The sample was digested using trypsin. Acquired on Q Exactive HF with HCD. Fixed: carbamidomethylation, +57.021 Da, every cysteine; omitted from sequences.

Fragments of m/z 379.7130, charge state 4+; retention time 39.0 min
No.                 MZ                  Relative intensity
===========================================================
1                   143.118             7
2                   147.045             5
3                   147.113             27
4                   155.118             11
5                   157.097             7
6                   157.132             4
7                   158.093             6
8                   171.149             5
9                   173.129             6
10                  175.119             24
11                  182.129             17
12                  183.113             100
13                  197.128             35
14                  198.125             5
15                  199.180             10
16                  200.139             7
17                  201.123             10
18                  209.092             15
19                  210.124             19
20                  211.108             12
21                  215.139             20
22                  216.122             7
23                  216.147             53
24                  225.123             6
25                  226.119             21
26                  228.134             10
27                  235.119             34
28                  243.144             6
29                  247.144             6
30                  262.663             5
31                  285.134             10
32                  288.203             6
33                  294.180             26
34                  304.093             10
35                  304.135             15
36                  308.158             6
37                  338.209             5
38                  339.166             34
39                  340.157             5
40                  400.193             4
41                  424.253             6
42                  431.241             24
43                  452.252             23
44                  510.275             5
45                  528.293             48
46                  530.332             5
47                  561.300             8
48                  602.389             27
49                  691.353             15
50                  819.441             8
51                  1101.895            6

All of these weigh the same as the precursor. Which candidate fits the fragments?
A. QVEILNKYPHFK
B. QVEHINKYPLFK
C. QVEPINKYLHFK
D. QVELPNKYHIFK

Candidate A.

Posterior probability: 0.99
Identified fragments: 528.293 [y4], 339.166 [b3-H2O], 147.113 [y1], 294.180 [y2], 431.241 [y3], 452.252 [b4-H2O], 210.124 [b2-H2O], 691.353 [y5], 211.108 [b2-NH3], 228.134 [b2], 819.441 [y6], 200.139 [a2], 216.122 [y3²⁺], 340.157 [b3-NH3]